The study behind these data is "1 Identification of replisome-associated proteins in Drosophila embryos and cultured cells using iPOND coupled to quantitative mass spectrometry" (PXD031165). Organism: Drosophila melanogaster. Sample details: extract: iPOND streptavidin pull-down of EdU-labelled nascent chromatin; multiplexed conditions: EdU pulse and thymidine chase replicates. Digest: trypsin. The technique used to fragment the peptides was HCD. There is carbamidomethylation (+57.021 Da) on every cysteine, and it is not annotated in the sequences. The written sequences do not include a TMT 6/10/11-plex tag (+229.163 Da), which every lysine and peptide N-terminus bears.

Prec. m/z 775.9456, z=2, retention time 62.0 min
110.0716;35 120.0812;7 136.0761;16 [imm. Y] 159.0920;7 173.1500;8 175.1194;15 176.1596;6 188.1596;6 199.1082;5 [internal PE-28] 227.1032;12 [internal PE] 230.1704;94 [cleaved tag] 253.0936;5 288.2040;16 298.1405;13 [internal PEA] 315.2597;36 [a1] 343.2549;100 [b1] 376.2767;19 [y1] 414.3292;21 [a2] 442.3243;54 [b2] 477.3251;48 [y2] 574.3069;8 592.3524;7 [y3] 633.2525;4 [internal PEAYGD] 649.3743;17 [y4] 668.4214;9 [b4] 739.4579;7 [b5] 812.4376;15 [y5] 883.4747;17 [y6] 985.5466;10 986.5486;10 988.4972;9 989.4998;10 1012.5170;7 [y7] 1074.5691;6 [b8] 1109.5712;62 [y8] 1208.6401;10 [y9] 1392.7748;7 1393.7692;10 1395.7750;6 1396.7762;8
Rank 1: LVPEAYGDTK
Confidence in the match: confident
Modifications: only the fixed ones; Formula: C65[13C]8H117N13[15N]2O21; Calculated monoisotopic mass: 1549.8758 Da; Explained intensity: 76%; Bonds covered: 9 of 9; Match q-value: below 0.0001; From protein: Cysteine--tRNA ligase, cytoplasmic (CysRS, Q7KN90); Location: 278-287; Organism: Drosophila melanogaster; Order taken from the database: none